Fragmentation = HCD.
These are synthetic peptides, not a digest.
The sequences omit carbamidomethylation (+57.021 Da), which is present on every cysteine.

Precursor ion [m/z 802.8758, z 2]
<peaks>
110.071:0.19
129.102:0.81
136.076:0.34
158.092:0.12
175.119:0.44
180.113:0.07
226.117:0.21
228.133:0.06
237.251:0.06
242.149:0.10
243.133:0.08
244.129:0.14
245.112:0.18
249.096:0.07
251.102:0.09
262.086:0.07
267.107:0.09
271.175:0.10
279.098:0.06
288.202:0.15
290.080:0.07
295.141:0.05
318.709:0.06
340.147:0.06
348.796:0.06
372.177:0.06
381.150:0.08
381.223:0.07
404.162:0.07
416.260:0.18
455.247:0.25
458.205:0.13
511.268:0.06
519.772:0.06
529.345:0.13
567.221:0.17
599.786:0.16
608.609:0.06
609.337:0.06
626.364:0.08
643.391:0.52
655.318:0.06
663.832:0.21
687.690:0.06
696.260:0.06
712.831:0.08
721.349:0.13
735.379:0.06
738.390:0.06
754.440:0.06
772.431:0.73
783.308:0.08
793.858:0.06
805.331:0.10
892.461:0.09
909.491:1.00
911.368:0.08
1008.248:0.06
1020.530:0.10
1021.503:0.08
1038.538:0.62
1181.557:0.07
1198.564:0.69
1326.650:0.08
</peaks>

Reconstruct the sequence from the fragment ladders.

Precursor: m/z 802.8758; charge: 2+; neutral mass: 1603.737 Da.

The y ions, taken from the C-terminus, build up from water plus a proton (19.018):
y1 175.119: +156.101 = R
y2 288.202: +113.083 = L/I
y3 416.260: +128.058 = Q
y4 529.345: +113.085 = L/I
y5 643.391: +114.046 = N
y6 772.431: +129.040 = E
y7 909.491: +137.060 = H
y8 1038.538: +129.047 = E
y9 1198.564: +160.026 = C(+57.02)
y10 1326.650: +128.086 = K
Remaining mass between the last y ion and MH+: 278.09 = a gap that fits D + Y, or F + M, or M + M(+15.99) (order open)

Series: b; read from: N-terminus; start: a proton (1.007):
b2 279.098: +278.091 = a gap that fits D + Y, or F + M, or M + M(+15.99) (order open)
b4 567.221: +288.123 = a gap that fits C(+57.02) + K (order open)
b5 696.260: +129.039 = E

Partial sequence: <gap 278.091>KCEHENLQLR. Leu and Ile weigh the same, so both are written L.

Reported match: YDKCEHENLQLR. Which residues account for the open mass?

278.091 = YD (calculated 278.090)
Peptide mass: 1603.741 Da (calculated).

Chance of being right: 0.99
Marked peaks: 909.491 y7, 772.431 y6, 1198.564 y9, 1038.538 y8, 643.391 y5, 175.119 y1, 136.076 immonium Y, 455.247 y7²⁺, 663.832 y10²⁺, 110.071 immonium H, 416.260 y3, 567.221 b4, 599.786 y9²⁺, 288.202 y2, 244.129 int DK, 529.345 y4, 721.349 y11²⁺, 158.092 y1-NH3, 1020.530 y8-H2O, 242.149 int LQ, 271.175 y2-NH3, 251.102 a2, 892.461 y7-NH3, 267.107 int EH, 626.364 y5-NH3, 712.831 y11-NH3²⁺, 1021.503 y8-NH3, 381.150 int HEN, 1326.650 y10, 1181.557 y9-NH3, 290.080 int CE, 404.162 int DKC, 262.086 int CE-CO, 249.096 int EH-H2O, 793.858 precursor-H2O²⁺, 519.772 y8²⁺, 228.133 int NL, 279.098 b2, 655.318 y10-NH3²⁺, 696.260 b5